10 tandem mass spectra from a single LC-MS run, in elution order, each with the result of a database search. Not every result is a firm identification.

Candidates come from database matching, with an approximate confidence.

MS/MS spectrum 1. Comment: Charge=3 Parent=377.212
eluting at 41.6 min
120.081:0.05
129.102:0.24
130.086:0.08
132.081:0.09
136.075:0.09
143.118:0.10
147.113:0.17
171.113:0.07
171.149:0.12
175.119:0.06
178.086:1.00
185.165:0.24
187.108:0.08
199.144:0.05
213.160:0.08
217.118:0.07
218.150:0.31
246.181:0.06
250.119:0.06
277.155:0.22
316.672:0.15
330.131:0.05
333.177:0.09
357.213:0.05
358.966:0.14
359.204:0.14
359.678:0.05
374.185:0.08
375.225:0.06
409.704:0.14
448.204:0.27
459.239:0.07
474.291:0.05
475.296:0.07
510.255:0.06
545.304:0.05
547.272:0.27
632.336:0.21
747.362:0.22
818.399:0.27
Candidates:
1. IVVADSK(cm)SPR | 0.75
Fragment matches: 175.119 [y1], 185.165 [a2], 213.160 [b2], 316.672 [y5²⁺], 359.204 [y3], 374.185 [y6²⁺], 409.704 [y7²⁺], 459.239 [y8²⁺], 545.304 [y4], 632.336 [y5], 747.362 [y6], 818.399 [y7]

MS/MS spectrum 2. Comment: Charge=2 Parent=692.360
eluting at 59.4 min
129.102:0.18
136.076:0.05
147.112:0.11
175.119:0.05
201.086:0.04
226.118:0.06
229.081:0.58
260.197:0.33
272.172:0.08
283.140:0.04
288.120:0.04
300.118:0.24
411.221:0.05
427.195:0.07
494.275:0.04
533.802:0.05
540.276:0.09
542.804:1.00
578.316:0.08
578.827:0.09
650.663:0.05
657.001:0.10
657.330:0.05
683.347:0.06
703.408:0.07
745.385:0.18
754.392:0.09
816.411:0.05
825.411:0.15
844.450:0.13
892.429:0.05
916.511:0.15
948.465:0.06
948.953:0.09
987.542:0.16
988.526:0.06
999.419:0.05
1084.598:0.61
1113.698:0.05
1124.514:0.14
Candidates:
1. (fo)-EAAPAGGVAKEDLK | 0.85
Share of listed intensity explained: 70%
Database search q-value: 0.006
Protein match: BMP family ABC transporter substrate-binding protein (WMQ36_02380, A0ABV1D091)
Organism: Enterocloster hominis
Residues the ladder does not order: E1-A2, G6-V8, A9-D12
Fragment matches: 129.102 [y1-H2O], 147.112 [y1], 201.086 [a2], 226.118 [internal PAG], 229.081 [b2], 260.197 [y2], 283.140 [internal PAGG], 300.118 [b3], 494.275 [y10²⁺], 533.802 [y11-H2O²⁺], 542.804 [y11²⁺], 578.316 [y12²⁺], 683.347 [prec-H2O²⁺], 703.408 [y6], 916.511 [y9], 987.542 [y10], 1084.598 [y11], 1124.514 [b12]

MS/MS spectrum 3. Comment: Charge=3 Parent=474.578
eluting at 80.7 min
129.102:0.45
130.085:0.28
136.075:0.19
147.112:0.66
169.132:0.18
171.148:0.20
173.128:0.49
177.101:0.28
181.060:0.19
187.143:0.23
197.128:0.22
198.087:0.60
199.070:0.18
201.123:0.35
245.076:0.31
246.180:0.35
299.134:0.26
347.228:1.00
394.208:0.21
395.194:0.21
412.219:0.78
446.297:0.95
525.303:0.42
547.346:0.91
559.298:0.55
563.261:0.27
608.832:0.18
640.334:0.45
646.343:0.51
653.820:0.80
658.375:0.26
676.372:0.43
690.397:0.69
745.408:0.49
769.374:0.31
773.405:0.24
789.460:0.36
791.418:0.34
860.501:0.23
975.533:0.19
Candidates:
1. ISDEDAVC[+58.0055]LIRK via the M+2 peak | 0.90
Fragment matches: 129.102 [y1-H2O], 130.085 [y1-NH3], 147.112 [y1], 173.128 [a2], 201.123 [b2], 653.820 [y11²⁺], 690.397 [y5], 789.460 [y6], 860.501 [y7], 975.533 [y8]

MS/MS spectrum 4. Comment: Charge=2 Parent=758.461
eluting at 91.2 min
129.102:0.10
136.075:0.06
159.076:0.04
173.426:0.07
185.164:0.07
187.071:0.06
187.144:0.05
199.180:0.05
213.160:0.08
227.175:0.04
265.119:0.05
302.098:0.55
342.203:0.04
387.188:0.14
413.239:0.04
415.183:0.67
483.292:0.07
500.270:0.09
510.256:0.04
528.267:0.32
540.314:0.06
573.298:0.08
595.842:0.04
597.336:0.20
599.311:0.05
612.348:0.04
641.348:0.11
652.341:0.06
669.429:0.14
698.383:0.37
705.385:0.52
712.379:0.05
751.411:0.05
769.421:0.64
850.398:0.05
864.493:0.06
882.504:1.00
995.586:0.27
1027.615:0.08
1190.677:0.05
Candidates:
1. VIIYTAK(cm)PGVVIGK | 0.35
Fragment matches: 129.102 [y1-H2O], 136.075 [imm. Y], 185.164 [a2], 213.160 [b2], 595.842 [y11²⁺], 669.429 [y7], 1027.615 [y10], 1190.677 [y11]

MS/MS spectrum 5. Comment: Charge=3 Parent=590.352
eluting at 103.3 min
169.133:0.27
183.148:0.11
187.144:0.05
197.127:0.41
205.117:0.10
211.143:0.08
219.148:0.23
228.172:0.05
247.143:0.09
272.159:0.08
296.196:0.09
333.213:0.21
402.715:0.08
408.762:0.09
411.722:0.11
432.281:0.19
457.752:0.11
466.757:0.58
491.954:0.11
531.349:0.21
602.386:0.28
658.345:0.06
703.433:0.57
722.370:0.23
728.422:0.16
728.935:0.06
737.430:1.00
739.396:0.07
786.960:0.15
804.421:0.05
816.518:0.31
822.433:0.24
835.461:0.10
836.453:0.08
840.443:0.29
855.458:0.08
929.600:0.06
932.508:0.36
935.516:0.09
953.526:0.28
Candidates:
1. VPVPTGSTTILTAVVK(cm)K | 0.50
2. VPVPTGSTTILTAVVKK(cm) | 0.20
Fragment matches, taking the likeliest candidate: 169.133 [a2], 197.127 [b2], 272.159 [internal TAV], 296.196 [b3], 333.213 [y2], 408.762 [y7²⁺], 432.281 [y3], 491.954 [y14³⁺], 531.349 [y4], 602.386 [y5], 703.433 [y6], 728.422 [y14-H2O²⁺], 737.430 [y14²⁺], 739.396 [b8], 786.960 [y15²⁺], 816.518 [y7], 822.433 [b9-H2O], 840.443 [b9], 929.600 [y8], 935.516 [b10-H2O], 953.526 [b10]

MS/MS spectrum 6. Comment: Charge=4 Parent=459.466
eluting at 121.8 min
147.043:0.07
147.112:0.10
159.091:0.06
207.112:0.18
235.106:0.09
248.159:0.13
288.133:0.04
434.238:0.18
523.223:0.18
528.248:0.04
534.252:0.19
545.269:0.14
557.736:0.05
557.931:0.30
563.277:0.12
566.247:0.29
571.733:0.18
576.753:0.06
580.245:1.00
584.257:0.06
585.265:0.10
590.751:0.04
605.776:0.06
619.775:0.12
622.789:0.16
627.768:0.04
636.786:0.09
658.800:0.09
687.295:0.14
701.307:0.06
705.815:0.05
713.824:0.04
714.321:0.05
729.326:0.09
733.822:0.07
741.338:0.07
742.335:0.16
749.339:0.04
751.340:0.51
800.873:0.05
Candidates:
1. YAVGQFNINNLEWTK plus a calcium ion in place of two protons (+37.947 Da), site not determined | 0.90
Fragment matches: 147.112 [y1], 159.091 [imm. W], 207.112 [a2], 235.106 [b2], 248.159 [y2], 434.238 [y3], 528.248 [y8²⁺], 576.753 [y9-NH3²⁺], 585.265 [y9²⁺], 658.800 [y10²⁺], 713.824 [y11-H2O²⁺], 714.321 [y11-H2O²⁺ M+1], 742.335 [y12-H2O²⁺], 751.340 [y12²⁺], 800.873 [y13²⁺]

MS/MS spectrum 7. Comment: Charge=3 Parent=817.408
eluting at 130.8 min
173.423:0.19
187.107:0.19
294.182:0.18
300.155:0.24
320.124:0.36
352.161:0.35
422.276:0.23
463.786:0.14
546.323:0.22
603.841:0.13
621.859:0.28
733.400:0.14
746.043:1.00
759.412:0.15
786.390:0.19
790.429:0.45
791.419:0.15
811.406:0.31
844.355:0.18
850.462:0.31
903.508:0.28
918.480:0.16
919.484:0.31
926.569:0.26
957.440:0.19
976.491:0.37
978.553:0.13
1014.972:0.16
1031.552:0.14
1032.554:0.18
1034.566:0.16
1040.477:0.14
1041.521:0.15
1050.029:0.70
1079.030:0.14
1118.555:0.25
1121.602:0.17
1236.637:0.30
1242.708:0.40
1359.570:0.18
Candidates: not identified

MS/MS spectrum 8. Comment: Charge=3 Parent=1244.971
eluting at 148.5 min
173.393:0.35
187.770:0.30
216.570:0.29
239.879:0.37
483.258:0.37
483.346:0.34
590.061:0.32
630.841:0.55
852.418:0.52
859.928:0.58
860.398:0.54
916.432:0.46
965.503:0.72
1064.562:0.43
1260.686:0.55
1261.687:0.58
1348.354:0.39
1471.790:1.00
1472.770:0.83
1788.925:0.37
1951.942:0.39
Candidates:
1. ATLDTIEEGEMTKDLALITTNPNPVVLNSEDFIK via the M+1 peak | 0.55
Fragment matches: 483.258 [y8²⁺], 630.841 [y11²⁺], 852.418 [y7], 859.928 [b16²⁺], 965.503 [y8], 1064.562 [y9], 1260.686 [y11], 1261.687 [y11 M+1], 1471.790 [y13]

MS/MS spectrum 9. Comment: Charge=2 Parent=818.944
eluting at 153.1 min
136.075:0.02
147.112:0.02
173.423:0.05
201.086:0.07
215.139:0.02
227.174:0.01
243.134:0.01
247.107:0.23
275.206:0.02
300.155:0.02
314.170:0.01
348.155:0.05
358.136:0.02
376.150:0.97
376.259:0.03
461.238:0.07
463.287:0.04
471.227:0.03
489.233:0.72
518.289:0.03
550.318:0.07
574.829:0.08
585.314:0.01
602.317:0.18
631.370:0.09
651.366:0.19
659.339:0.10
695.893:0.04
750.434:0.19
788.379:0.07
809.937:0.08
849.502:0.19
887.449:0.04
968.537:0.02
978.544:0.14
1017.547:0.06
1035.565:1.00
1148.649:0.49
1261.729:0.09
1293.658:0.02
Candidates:
1. (fo)-FAELLGEVVTSSTKK | 0.90
Share of listed intensity explained: 98%
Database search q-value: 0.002
Residues the ladder does not order: F1-A2
Fragment matches: 147.112 [y1], 201.086 [internal AE], 215.139 [internal EL-CO], 227.174 [internal LL], 243.134 [internal EL], 247.107 [b2], 275.206 [y2], 300.155 [internal LGE], 314.170 [internal AEL], 348.155 [a3], 358.136 [b3-H2O], 376.150 [b3], 376.259 [y3], 461.238 [a4], 463.287 [y4], 471.227 [b4-H2O], 489.233 [b4], 518.289 [y10²⁺], 550.318 [y5], 574.829 [y11²⁺], 602.317 [b5], 631.370 [y12²⁺], 651.366 [y6], 659.339 [b6], 695.893 [y13²⁺], 750.434 [y7], 788.379 [b7], 809.937 [prec-H2O²⁺], 849.502 [y8], 887.449 [b8], 978.544 [y9], 1017.547 [y10-H2O], 1035.565 [y10], 1148.649 [y11], 1261.729 [y12]

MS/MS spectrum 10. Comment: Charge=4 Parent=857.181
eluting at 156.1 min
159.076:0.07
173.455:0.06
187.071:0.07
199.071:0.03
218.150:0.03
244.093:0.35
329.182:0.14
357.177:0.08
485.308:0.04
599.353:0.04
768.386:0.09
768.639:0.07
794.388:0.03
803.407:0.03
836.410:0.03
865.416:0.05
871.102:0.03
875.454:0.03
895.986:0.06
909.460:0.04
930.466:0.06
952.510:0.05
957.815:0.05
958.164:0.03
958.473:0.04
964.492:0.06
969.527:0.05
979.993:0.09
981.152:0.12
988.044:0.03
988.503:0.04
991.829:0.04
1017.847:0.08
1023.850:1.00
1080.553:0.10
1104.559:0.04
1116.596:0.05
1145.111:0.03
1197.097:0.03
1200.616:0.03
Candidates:
1. DAGIPTFLIDREINAEGVAISQIVANNYQGAK and a calcium ion in place of two protons (+37.947 Da), position not fixed by the fragments | 0.40
Fragment matches: 159.076 [a2], 187.071 [b2], 218.150 [y2], 244.093 [b3], 329.182 [a4], 357.177 [b4], 865.416 [y8], 871.102 [y24³⁺], 957.815 [y26³⁺], 964.492 [y9], 1023.850 [y28³⁺], 1080.553 [y30³⁺]

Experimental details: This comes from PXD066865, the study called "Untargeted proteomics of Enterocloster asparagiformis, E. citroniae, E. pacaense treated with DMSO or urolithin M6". Study of urolithin metabolism by gut Enterocloster species. Cultures of E. asparagiformis, E. citroniae and E. pacaense were treated with urolithin M6 or DMSO vehicle, and untargeted proteomics was used to find proteins induced by the urolithin, leading to a 10-hydroxy urolithin dehydroxylase operon (uxd). Anaerobic cultures treated 4 h with 50 µM urolithin M6 or DMSO; cells pelleted, PBS-washed, sonicated in Tris/NaCl lysis buffer with protease inhibitors; soluble proteins analysed by untargeted LC-MS/MS on an Orbitrap Fusion. Sample conditions: material: cell lysate; treatment: vehicle (DMSO); time: 4 h. Protease for the digest: trypsin. Instrument = Orbitrap Fusion.